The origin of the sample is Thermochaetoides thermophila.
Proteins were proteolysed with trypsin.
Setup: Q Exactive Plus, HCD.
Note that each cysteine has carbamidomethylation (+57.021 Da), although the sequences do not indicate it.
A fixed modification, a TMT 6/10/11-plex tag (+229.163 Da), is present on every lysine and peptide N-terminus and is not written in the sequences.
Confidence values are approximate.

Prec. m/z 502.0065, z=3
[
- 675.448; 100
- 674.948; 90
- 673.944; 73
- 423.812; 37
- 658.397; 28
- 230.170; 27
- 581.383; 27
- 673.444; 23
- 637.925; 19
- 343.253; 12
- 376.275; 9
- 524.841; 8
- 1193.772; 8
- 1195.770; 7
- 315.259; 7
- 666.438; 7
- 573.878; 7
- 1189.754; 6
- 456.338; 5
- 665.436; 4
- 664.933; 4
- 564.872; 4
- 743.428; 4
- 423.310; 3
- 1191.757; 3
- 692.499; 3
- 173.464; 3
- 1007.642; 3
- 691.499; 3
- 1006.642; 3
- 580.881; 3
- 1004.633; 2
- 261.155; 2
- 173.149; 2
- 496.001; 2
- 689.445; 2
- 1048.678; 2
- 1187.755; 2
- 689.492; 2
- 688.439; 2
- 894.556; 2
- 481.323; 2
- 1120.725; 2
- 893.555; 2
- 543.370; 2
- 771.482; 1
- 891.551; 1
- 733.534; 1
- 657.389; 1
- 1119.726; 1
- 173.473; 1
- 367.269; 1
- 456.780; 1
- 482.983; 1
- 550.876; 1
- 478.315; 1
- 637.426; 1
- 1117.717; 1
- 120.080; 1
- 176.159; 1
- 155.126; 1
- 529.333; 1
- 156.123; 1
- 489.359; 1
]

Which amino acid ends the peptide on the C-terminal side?
Residue: lysine (K).

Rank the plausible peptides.
ILSDIKK 99%

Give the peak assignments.
230.17 (whole tag); 315.26 (a1); 343.25 (b1); 367.27 (y2^2); 376.28 (y1); 423.81 (y3^2); 456.34 (b2); 481.32 (y4^2); 496.00 (p-18^3); 524.84 (y5^2); 543.37 (b3); 564.87 (b6^2); 581.38 (y6^2); 658.40 (b4); 733.53 (y2); 771.48 (b5); 1048.68 (y5)

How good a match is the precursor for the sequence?
The calculated m/z equals 502.0074; accordingly, the error equals -1.8 ppm.

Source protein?
26S proteasome regulatory subunit rpn5-like protein (CTHT_0014020, G0S1L4, Chaetomium thermophilum), residues 139 to 145.

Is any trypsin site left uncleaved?
Total missed: 1 (after K6).

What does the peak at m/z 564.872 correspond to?
At m/z 564.872: b6^2, corresponding to the first 6 residues (ILSDIK), charge 2+.